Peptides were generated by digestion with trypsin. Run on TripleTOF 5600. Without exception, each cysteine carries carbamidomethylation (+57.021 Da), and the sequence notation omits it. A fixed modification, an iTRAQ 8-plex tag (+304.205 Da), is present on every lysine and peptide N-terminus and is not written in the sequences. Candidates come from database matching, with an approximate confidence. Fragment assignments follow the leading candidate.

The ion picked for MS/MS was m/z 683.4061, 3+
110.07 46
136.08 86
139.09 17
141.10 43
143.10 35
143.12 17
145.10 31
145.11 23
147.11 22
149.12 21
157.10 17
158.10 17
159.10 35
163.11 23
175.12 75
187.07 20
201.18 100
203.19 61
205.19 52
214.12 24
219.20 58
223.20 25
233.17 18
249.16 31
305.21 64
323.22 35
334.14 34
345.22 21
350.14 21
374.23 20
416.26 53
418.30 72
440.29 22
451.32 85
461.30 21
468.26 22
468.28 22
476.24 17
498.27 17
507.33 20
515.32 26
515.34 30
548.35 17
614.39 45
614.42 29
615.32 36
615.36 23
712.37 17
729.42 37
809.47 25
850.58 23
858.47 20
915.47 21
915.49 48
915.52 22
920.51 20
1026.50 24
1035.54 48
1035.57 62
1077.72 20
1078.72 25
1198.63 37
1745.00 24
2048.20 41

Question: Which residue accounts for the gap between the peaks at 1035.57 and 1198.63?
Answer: A difference of 163.06 is observed; it matches tyrosine (Y), residue mass 163.06.

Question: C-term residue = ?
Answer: Arginine [R].

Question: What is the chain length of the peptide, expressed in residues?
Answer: Length: 11 residues.

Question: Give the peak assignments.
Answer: y1-NH3 = 158.10, y1 = 175.12, cleaved tag = 305.21, b1 = 418.30, b3²⁺ = 507.33, y6 = 809.47, y7-H2O = 920.51, y8 = 1035.57, y9 = 1198.63

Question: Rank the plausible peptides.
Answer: IKYPENFFLLR
Reliability: confident

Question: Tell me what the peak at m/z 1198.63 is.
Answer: m/z 1198.63 = y9; the last 9 residues (YPENFFLLR), charge 1+.